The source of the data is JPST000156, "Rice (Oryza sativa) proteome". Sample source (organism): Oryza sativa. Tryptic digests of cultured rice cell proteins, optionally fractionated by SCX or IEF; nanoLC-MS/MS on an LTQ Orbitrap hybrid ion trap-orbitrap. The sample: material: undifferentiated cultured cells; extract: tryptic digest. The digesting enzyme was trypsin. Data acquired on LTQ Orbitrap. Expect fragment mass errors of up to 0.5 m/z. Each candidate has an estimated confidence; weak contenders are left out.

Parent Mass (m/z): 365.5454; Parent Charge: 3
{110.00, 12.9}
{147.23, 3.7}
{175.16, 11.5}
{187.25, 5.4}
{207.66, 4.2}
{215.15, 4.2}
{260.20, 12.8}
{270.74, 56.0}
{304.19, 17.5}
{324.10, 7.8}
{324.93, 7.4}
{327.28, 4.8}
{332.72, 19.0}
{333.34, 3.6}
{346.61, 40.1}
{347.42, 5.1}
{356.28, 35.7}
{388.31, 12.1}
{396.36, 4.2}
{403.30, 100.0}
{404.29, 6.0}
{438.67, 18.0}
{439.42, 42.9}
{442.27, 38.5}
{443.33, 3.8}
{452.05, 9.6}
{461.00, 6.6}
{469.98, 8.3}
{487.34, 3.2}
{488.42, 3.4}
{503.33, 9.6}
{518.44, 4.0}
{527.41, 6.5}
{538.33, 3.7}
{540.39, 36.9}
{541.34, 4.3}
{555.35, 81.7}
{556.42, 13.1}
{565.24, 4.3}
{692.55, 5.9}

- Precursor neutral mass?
  1093.614 Da, found by subtracting 1.00728 from the m/z and multiplying the difference by 3.

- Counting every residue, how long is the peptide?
  8 residues in total.

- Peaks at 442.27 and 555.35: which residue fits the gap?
  The step is 113.08; leucine or isoleucine (L/I) has residue mass 113.08 and matches it.

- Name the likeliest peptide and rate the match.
  RWVIHVER
Confidence: 0.99
Other candidates: none

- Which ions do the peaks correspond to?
  110.00 immonium H | 175.16 y1 | 270.74 y4(2+) | 304.19 y2 | 327.28 y5(2+) | 346.61 b5(2+) | 396.36 b6(2+) | 403.30 y3 | 404.29 y3 13C | 442.27 b3 | 443.33 b3 13C | 452.05 b7-H2O(2+) | 469.98 y7(2+) | 538.33 b4-NH3 | 540.39 y4 | 541.34 y4 13C | 555.35 b4 | 556.42 b4 13C | 692.55 b5

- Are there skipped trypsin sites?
  1, on the C-terminal side of R1.

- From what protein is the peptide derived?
  Os11g0151300 protein (Os11g0151300, Q0IUK5), residues 86 to 93 (other genes whose proteins hold it: 4).

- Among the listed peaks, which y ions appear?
  y1, y2, y3, y4, y5 and y7.